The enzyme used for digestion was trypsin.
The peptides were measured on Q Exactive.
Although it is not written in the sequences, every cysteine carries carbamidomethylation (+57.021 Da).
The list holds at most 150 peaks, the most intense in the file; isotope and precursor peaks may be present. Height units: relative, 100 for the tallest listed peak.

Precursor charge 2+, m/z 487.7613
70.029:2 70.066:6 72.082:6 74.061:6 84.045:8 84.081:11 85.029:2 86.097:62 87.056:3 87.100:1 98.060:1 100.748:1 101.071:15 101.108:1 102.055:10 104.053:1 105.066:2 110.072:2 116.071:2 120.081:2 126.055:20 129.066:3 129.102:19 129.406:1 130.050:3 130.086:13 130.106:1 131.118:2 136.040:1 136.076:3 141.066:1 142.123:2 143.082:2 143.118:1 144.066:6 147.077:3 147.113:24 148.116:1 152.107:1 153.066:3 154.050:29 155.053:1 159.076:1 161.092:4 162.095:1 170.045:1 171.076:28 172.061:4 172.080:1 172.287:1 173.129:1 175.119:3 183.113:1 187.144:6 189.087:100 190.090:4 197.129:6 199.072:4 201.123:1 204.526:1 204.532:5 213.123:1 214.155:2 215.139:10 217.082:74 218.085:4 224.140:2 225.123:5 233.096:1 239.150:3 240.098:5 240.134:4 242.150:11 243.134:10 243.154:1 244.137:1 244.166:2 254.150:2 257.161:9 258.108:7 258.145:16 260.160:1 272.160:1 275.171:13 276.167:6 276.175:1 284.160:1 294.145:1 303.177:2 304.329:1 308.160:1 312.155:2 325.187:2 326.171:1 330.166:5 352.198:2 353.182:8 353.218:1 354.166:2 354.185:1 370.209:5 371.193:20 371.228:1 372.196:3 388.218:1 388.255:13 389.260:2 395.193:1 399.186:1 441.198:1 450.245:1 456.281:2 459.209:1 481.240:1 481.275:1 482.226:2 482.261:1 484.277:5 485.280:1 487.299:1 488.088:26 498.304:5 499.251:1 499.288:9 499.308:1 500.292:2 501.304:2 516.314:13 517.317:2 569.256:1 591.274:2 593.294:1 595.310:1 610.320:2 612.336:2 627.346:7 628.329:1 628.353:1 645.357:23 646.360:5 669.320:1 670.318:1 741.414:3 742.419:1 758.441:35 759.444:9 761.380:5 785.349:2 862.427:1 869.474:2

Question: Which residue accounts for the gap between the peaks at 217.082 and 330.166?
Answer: The match is leucine or isoleucine (L/I): gap 113.084, residue mass 113.084.

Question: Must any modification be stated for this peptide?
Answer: The answer is no.

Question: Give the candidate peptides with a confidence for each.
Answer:
1. SELEQLQK (very high)

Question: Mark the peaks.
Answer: 84.045 Imm-E-H2O; 84.081 Imm-K-NH3; 86.097 Imm-L/I; 87.100 Imm-L/I isotope; 101.071 Imm-Q; 101.108 Imm-K; 102.055 Imm-E; 129.102 y1-H2O; 130.086 y1-NH3; 147.113 y1; 148.116 y1 isotope; 189.087 a2; 190.090 a2 isotope; 199.072 b2-H2O; 214.155 internal-QL-CO; 215.139 internal-EL-CO; 217.082 b2; 218.085 b2 isotope; 225.123 internal-EL-H2O; 240.098 internal-EQ-H2O; 242.150 internal-QL; 243.134 internal-EL; 243.154 internal-QL isotope; 244.137 internal-EL isotope; 257.161 y2-H2O; 258.108 internal-EQ; 258.145 y2-NH3; 275.171 y2; 276.175 y2 isotope; 312.155 b3-H2O; 330.166 b3; 353.182 internal-LEQ-H2O; 354.185 internal-LEQ-H2O isotope; 370.209 internal-QLQ; 371.193 internal-LEQ; 371.228 y3-NH3; 372.196 internal-LEQ isotope; 388.255 y3; 389.260 y3 isotope; 441.198 b4-H2O; 459.209 b4; 484.277 internal-LEQL; 485.280 internal-LEQL isotope; 498.304 y4-H2O; 499.251 internal-EQLQ; 499.288 y4-NH3; 499.308 y4-H2O isotope; 500.292 y4-NH3 isotope; 516.314 y4; 517.317 y4 isotope; 569.256 b5-H2O; 627.346 y5-H2O; 628.329 y5-NH3; 628.353 y5-H2O isotope; 645.357 y5; 646.360 y5 isotope; 741.414 y6-NH3; 742.419 y6-NH3 isotope; 758.441 y6; 759.444 y6 isotope; 869.474 y7-H2O

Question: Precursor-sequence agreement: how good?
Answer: The theoretical m/z is 487.7613, which gives an error of 0.0 ppm.

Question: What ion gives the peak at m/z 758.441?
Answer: The ion observed at m/z 758.441 is y6. It represents the last 6 residues (LEQLQK), charge 1+.